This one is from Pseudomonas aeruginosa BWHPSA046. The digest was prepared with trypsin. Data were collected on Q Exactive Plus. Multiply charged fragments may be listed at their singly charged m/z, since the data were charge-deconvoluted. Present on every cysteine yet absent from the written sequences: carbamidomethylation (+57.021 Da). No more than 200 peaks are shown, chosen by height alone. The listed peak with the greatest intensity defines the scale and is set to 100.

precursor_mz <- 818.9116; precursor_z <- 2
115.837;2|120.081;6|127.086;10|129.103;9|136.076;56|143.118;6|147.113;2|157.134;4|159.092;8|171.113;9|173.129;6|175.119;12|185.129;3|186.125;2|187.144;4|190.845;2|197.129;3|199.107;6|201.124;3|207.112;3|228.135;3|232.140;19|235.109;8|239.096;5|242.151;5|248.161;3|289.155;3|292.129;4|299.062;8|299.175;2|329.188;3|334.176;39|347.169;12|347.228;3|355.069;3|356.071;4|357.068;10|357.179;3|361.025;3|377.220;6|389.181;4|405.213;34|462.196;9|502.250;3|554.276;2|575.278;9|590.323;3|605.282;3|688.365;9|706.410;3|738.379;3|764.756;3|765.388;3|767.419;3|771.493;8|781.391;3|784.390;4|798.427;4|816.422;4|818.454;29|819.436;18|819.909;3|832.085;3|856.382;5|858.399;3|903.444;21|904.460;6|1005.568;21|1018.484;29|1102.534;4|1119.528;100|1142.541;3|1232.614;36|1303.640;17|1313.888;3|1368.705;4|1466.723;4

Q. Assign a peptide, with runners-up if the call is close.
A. GLYAITDSQLLDDGR [very strong, 99%]

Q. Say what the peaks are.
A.
- 175.119: y1
- 232.140: y2
- 347.169: y3
- 462.196: y4
- 575.278: y5
- 688.365: y6
- 816.422: y7
- 903.444: y8
- 1018.484: y9
- 1119.528: y10
- 1232.614: y11
- 1303.640: y12
- 1466.723: y13
- 171.113: b2
- 334.176: b3
- 405.213: b4
- 781.391: y14-H2O²⁺
- 143.118: a2
- 377.220: a4
- 157.134: AI-CO internal
- 185.129: AI internal
- 207.112: YA-CO internal
- 235.109: YA internal
- 242.151: QL internal
- 136.076: imm(Y)

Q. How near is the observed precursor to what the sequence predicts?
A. The theoretical value, m/z 818.9125, yields a relative error of -1.1 ppm.

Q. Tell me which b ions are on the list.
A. b2, b3 and b4.